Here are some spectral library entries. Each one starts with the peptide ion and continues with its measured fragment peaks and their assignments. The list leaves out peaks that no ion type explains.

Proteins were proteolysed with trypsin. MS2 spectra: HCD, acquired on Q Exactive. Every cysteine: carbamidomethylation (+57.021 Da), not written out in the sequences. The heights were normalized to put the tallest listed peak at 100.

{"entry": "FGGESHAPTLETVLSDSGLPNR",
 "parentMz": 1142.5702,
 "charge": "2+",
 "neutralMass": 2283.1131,
 "peak_mz": [175.119, 386.213, 587.254, 597.238, 615.250, 643.352, 658.293, 668.271, 686.288, 845.411, 903.968, 947.487, 958.497, 997.473, 1040.516, 1057.567, 1069.025, 1126.524, 1133.550, 1158.610, 1227.555, 1287.642, 1400.734, 1439.707, 1598.837, 1641.776, 1669.873, 1710.790, 1898.923],
 "RelativeIntensity": [12, 15, 9, 6, 23, 25, 18, 7, 94, 9, 9, 10, 10, 6, 4, 4, 3, 8, 20, 9, 4, 12, 4, 5, 100, 10, 24, 5, 7],
 "ann": ["y1", "y3", "a6", "b6-H2O", "b6", "y6", "a7", "b7-H2O", "b7", "y8", "y17++", "y18++", "y9", "b10", "y20++", "y10", "y21++", "b11", "precursor-H2O++", "y11", "b12", "y12", "y13", "b14", "y15", "b16", "y16", "b17-H2O", "b19"]}
Match confidence: 90%

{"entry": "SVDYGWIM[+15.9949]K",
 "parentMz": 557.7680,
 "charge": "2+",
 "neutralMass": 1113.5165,
 "peak_mz": [84.081, 86.097, 104.053, 129.102, 130.086, 136.076, 147.113, 159.113, 169.097, 187.107, 294.147, 302.133, 650.332, 864.423, 928.417],
 "RelativeIntensity": [7, 100, 7, 23, 6, 16, 9, 44, 37, 12, 6, 4, 4, 7, 8],
 "ann": ["immonium K-NH3", "immonium L/I", "immonium M", "y1-H2O", "y1-NH3", "immonium Y", "y1", "a2", "b2-H2O", "b2", "y2", "b3", "y5", "y7-CH4SO", "y7"]}
Match confidence: 90%

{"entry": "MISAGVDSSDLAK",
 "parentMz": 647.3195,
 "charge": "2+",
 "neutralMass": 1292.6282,
 "peak_mz": [104.053, 129.102, 130.086, 131.082, 147.113, 157.133, 159.077, 185.128, 198.087, 201.123, 216.098, 217.137, 245.131, 254.149, 272.160, 314.153, 315.163, 329.182, 331.233, 332.164, 385.189, 446.260, 460.219, 533.290, 620.325, 638.313, 735.350, 834.420, 891.440, 962.476, 1031.492, 1049.509],
 "RelativeIntensity": [16, 12, 6, 5, 14, 55, 4, 22, 3, 6, 8, 100, 26, 3, 5, 5, 1, 3, 4, 8, 4, 1, 1, 2, 9, 1, 20, 7, 28, 15, 3, 65],
 "ann": ["immonium M", "y1-H2O", "y1-NH3", "internal-SA-CO", "y1", "internal-LA-CO", "internal-SA", "internal-LA", "internal-SAG-H2O", "y2-NH3", "internal-SAG", "a2", "b2", "internal-ISA-H2O", "internal-ISA", "b3-H2O", "internal-SAGV", "internal-ISAG", "y3", "b3", "b4-H2O", "y4", "b5", "y5", "y6", "precursor-H2O++", "y7", "y8", "y9", "y10", "y11-H2O", "y11"]}
Match confidence: 99%

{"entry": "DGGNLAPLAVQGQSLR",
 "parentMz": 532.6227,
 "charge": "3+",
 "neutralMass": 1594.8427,
 "peak_mz": [158.092, 173.056, 175.119, 282.181, 288.203, 335.685, 344.119, 375.235, 457.199, 503.295, 511.210, 528.241, 534.811, 560.315, 570.324, 625.287, 670.360, 671.344, 688.373, 721.356, 738.374, 787.438, 792.389, 809.417, 858.473, 971.565, 1068.622],
 "RelativeIntensity": [11, 9, 48, 24, 10, 22, 14, 15, 12, 10, 17, 25, 20, 100, 8, 10, 7, 23, 94, 7, 15, 30, 16, 21, 29, 12, 10],
 "ann": ["y1-NH3", "b2", "y1", "internal-LAP", "y2", "y6-H2O++", "b4", "y3", "b5", "y4", "b6-NH3", "b6", "y10++", "y5", "y11++", "b7", "y6-H2O", "y6-NH3", "y6", "b8-NH3", "b8", "y7", "b9-NH3", "b9", "y8", "y9", "y10"]}
Match confidence: 99%